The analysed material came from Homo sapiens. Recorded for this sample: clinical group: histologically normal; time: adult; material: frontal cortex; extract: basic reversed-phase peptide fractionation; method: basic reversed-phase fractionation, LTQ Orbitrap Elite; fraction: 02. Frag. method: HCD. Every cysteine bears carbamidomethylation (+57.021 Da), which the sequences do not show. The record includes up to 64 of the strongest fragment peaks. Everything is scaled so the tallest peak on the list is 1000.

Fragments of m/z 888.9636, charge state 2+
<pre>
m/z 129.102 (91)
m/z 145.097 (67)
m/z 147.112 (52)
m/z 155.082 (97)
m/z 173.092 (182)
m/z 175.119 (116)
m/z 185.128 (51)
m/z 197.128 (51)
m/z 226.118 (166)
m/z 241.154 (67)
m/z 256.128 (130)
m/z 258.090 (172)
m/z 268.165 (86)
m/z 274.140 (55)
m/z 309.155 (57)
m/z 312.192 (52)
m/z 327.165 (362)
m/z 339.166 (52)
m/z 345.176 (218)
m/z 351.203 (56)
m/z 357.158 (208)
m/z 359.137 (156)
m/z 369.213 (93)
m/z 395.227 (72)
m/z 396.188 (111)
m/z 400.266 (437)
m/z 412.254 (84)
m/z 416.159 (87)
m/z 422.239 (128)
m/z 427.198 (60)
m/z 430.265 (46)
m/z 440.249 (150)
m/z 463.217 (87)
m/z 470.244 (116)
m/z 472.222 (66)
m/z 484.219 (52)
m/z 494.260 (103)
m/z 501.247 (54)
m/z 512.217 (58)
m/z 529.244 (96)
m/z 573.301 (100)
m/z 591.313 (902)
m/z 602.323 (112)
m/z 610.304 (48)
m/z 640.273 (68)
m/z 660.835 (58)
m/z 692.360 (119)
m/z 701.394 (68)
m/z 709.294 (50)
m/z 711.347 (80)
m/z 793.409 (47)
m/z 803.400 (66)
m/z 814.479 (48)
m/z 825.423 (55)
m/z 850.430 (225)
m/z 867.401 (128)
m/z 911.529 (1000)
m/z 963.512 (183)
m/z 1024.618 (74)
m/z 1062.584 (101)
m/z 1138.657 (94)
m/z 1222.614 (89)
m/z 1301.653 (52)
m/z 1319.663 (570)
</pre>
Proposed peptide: ATATLPCVLGTTPPSYK
Posterior probability: 99%
Other candidates: none found
Modifications: only the fixed ones
Formula: C79H129N19O25S
Calculated mass: 1775.9128 Da
Matched intensity: 53%
Cleavages seen: 12 of 16
Source protein: Hyaluronan and proteoglycan link protein 2 (HAPLN2, Q9GZV7)
Protein positions: 51-67
Protein's organism: Homo sapiens
Precursor neutral mass: 1775.913 Da
Fragment ions:
<pre>
m/z 129.102 (91) (y1-H2O)
m/z 145.097 (67) (a2)
m/z 147.112 (52) (y1)
m/z 155.082 (97) (b2-H2O)
m/z 173.092 (182) (b2)
m/z 175.119 (116) (unassigned)
m/z 185.128 (51) (unassigned)
m/z 197.128 (51) (unassigned)
m/z 226.118 (166) (b3-H2O)
m/z 241.154 (67) (unassigned)
m/z 256.128 (130) (internal-TAT-H2O)
m/z 258.090 (172) (internal-PC)
m/z 268.165 (86) (unassigned)
m/z 274.140 (55) (internal-TAT)
m/z 309.155 (57) (unassigned)
m/z 312.192 (52) (internal-TLP)
m/z 327.165 (362) (b4-H2O)
m/z 339.166 (52) (unassigned)
m/z 345.176 (218) (b4)
m/z 351.203 (56) (unassigned)
m/z 357.158 (208) (internal-PCV)
m/z 359.137 (156) (unassigned)
m/z 369.213 (93) (unassigned)
m/z 395.227 (72) (unassigned)
m/z 396.188 (111) (unassigned)
m/z 400.266 (437) (unassigned)
m/z 412.254 (84) (unassigned)
m/z 416.159 (87) (unassigned)
m/z 422.239 (128) (unassigned)
m/z 427.198 (60) (unassigned)
m/z 430.265 (46) (unassigned)
m/z 440.249 (150) (b5-H2O)
m/z 463.217 (87) (unassigned)
m/z 470.244 (116) (internal-LPCV)
m/z 472.222 (66) (internal-TLPC)
m/z 484.219 (52) (unassigned)
m/z 494.260 (103) (y4)
m/z 501.247 (54) (unassigned)
m/z 512.217 (58) (unassigned)
m/z 529.244 (96) (unassigned)
m/z 573.301 (100) (y5-H2O)
m/z 591.313 (902) (y5)
m/z 602.323 (112) (unassigned)
m/z 610.304 (48) (unassigned)
m/z 640.273 (68) (unassigned)
m/z 660.835 (58) (unassigned)
m/z 692.360 (119) (y6)
m/z 701.394 (68) (unassigned)
m/z 709.294 (50) (unassigned)
m/z 711.347 (80) (unassigned)
m/z 793.409 (47) (y7)
m/z 803.400 (66) (unassigned)
m/z 814.479 (48) (unassigned)
m/z 825.423 (55) (unassigned)
m/z 850.430 (225) (y8)
m/z 867.401 (128) (unassigned)
m/z 911.529 (1000) (unassigned)
m/z 963.512 (183) (y9)
m/z 1024.618 (74) (unassigned)
m/z 1062.584 (101) (y10)
m/z 1138.657 (94) (unassigned)
m/z 1222.614 (89) (y11)
m/z 1301.653 (52) (y12-H2O)
m/z 1319.663 (570) (y12)
</pre>